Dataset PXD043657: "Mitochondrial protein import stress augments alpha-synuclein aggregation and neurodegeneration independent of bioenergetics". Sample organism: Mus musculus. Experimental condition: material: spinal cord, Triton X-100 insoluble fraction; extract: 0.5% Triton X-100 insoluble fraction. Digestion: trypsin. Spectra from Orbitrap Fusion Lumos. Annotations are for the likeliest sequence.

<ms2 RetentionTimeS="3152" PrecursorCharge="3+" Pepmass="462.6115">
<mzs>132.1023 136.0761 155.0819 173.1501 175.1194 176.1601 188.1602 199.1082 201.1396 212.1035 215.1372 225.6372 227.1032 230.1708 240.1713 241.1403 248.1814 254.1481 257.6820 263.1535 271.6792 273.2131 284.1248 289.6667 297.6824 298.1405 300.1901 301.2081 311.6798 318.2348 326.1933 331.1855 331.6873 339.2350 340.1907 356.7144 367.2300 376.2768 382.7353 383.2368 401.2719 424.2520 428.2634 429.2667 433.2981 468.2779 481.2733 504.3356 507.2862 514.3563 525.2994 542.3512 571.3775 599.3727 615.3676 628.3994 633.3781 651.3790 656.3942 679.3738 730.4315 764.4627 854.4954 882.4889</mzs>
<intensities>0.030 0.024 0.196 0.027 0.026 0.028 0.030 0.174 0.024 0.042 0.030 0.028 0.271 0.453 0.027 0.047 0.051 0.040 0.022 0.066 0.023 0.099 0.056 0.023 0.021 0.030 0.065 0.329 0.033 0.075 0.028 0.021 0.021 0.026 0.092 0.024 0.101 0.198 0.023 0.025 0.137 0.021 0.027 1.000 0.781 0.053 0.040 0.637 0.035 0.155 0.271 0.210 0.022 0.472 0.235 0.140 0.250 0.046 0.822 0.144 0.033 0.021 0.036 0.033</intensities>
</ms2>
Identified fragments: 155.0819 internal-GP, 199.1082 internal-PE-28, 212.1035 internal-GGP, 227.1032 internal-PE, 230.1708 cleaved tag, 273.2131 a1, 284.1248 internal-GPE, 298.1405 internal-PEA, 301.2081 b1, 356.7144 y5-18^2+, 376.2768 y1, 401.2719 a2, 429.2667 b2, 433.2981 y2, 504.3356 y3, 514.3563 a3, 542.3512 b3, 571.3775 a4, 599.3727 b4, 615.3676 y4-18, 628.3994 a5, 633.3781 y4, 656.3942 b5, 730.4315 y5, 854.4954 a7, 882.4889 b7
Proposed peptide: (+229.16)-AQIGGPEAGK(+229.16)
Posterior probability: 99%
Formula: C55[13C]8H106N14[15N]2O18
Error: +3.4 ppm
Share of listed intensity explained: 80%
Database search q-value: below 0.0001
Source protein: Heat shock protein beta-1 (Hspb1, P14602)
Precursor neutral mass: 1384.813 Da
Order not shown by the fragments: none